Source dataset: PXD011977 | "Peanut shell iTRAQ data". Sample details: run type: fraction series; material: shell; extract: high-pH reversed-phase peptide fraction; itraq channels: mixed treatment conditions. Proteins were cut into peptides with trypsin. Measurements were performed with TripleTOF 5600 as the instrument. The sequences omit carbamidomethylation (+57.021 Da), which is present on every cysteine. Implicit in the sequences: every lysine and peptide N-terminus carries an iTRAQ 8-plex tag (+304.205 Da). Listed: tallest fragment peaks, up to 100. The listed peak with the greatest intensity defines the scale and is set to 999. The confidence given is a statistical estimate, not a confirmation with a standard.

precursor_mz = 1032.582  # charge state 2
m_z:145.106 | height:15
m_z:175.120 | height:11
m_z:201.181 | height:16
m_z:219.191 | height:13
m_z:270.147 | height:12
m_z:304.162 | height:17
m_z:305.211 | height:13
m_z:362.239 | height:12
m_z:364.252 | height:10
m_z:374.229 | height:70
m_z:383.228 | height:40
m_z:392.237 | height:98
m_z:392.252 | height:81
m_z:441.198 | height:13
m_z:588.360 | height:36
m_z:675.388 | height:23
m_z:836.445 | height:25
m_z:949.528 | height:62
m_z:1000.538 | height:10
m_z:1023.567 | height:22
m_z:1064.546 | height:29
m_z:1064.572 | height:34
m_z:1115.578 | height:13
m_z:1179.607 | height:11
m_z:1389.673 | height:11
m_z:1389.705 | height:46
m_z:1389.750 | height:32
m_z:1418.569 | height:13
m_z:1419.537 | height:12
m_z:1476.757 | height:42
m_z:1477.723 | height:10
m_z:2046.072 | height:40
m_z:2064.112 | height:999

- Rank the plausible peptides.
  SPVSPLDDISSLSLSSR
How sure: 0.99

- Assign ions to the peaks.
  175.120 y1, 305.211 intact tag, 364.252 a1, 392.252 b1, 441.198 int. PLDD, 588.360 b3, 675.388 b4, 836.445 y8, 949.528 y9, 1023.567 precursor-H2O²⁺, 1064.546 y10, 1115.578 b8, 1179.607 y11, 1389.705 y13, 1476.757 y14, 2064.112 precursor

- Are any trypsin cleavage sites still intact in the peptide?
  Count: 0.